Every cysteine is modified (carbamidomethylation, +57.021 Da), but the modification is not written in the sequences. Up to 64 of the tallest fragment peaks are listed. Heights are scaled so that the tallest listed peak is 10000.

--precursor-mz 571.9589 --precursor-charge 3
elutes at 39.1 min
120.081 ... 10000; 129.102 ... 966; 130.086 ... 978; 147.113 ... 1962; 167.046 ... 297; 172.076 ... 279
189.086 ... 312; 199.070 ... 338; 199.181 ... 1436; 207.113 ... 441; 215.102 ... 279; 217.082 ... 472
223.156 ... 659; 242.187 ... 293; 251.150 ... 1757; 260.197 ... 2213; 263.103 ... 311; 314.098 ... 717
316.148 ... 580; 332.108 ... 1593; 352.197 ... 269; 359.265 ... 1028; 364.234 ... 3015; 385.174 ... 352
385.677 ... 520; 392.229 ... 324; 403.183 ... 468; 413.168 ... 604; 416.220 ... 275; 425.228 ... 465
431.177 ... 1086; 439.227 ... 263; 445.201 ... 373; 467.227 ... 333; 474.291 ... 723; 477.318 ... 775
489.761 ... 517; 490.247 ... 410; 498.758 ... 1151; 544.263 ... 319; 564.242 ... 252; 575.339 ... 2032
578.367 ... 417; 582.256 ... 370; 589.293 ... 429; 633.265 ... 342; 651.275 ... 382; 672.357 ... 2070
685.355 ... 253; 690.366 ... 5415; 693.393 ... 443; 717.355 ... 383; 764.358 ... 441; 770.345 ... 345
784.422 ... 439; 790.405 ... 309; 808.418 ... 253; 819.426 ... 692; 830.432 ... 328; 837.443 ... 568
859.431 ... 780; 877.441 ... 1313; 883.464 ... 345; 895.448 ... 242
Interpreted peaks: no assignments
Top hit: no confident match
Precursor neutral mass: 1712.855 Da

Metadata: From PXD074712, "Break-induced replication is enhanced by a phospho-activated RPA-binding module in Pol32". Species listed for the study: Escherichia coli and Saccharomyces cerevisiae. Recorded for this sample: material: recombinant Trx-Pol32 RBM (aa 248-264) fusion protein expressed in E. coli; treatment: in vitro kinase reaction with TAP-tagged Cdc7. Proteins were cut into peptides with trypsin. Instrument and fragmentation method: Orbitrap Exploris 480, HCD.